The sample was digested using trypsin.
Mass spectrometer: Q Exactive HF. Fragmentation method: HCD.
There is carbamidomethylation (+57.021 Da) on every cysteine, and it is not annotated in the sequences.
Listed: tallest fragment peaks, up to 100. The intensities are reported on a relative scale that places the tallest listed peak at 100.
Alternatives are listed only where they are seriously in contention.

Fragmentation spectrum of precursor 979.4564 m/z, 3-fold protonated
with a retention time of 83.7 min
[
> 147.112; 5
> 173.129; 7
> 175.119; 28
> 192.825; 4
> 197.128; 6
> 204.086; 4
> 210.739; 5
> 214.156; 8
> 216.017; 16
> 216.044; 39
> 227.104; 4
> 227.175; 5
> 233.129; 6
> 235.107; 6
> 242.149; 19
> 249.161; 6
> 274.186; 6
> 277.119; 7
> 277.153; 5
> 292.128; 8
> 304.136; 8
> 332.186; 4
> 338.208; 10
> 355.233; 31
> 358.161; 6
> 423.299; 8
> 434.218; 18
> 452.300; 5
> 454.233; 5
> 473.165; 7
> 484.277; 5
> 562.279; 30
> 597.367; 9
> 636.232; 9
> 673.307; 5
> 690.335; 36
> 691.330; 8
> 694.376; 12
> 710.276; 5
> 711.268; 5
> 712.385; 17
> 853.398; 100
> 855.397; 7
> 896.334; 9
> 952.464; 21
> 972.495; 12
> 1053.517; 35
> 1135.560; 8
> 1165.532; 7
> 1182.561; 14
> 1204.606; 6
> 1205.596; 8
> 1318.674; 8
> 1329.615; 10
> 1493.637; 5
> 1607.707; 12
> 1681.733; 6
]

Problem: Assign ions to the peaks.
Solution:
175.12 y1
214.16 a2
227.18 internal LI
242.15 b2
274.19 y2
277.12 internal FE
292.13 internal YQ
338.21 b3-NH3
355.23 b3
358.16 internal IED
434.22 y3
562.28 y4
597.37 b5
673.31 y5-NH3
690.34 y5
694.38 b6-H2O
710.28 internal PYYGND
712.39 b6
853.40 y6
952.46 y7
972.50 b8
1053.52 y8
1135.56 b9
1165.53 y9-NH3
1182.56 y9
1329.62 y10
1607.71 b14

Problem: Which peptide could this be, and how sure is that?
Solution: {"QLIIEDPYYGNDADFETVYQQCVR": "confident"}

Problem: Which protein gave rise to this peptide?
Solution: Low molecular weight phosphotyrosine protein phosphatase (ACP1, P11064), residues 125 to 148; number of other genes with the same peptide: 1.